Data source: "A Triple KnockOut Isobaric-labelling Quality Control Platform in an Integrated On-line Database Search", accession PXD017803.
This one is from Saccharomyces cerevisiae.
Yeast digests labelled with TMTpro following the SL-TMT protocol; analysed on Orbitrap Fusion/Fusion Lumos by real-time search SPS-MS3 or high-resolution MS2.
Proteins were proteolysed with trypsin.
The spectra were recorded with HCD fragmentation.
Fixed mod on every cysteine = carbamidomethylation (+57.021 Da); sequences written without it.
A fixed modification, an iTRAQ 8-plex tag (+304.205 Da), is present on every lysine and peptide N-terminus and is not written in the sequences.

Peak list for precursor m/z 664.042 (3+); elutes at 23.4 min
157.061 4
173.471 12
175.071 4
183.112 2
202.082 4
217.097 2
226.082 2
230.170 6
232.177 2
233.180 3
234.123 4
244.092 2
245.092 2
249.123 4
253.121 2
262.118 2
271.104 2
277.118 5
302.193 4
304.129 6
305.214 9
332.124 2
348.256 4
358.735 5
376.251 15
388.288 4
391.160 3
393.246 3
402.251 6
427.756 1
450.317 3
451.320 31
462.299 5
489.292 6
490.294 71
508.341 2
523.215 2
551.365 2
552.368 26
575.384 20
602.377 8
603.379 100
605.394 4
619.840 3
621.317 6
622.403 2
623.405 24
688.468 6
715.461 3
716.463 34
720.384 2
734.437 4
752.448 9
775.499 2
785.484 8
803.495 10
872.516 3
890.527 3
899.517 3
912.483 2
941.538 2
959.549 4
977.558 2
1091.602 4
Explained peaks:
  603.379 b3
  490.294 b2
  716.463 b4
  451.320 y1
  552.368 y2
  623.405 y3
  575.384 a3
  376.251 b1
  803.495 b5
  752.448 y4
  305.214 whole tag
  785.484 b5-H2O
  688.468 a4
  462.299 a2
  277.118 int FE
  734.437 y4-H2O
  202.082 int SN
  175.071 int SS
  249.123 int FE-CO
  959.549 b7-H2O
  157.061 int SS-H2O
  348.256 a1
  234.123 int NF-CO
  605.394 y3-H2O
  1091.602 b8
  872.516 b6-H2O
  899.517 y5
  890.527 b6
  391.160 int NFE
  262.118 int NF
  977.558 b7
  775.499 a5
Likeliest peptide: ANLLSSSNFEATK
Est. probability: 0.99
Calculated mass: 1989.0992 Da
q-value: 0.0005
Protein match: Cytochrome b-c1 complex subunit 1, mitochondrial (COR1, P07256)
Position in protein: 129-141
Taxon: Saccharomyces cerevisiae
Measured neutral mass: 1989.104 Da
Order not fixed by the main ion series: none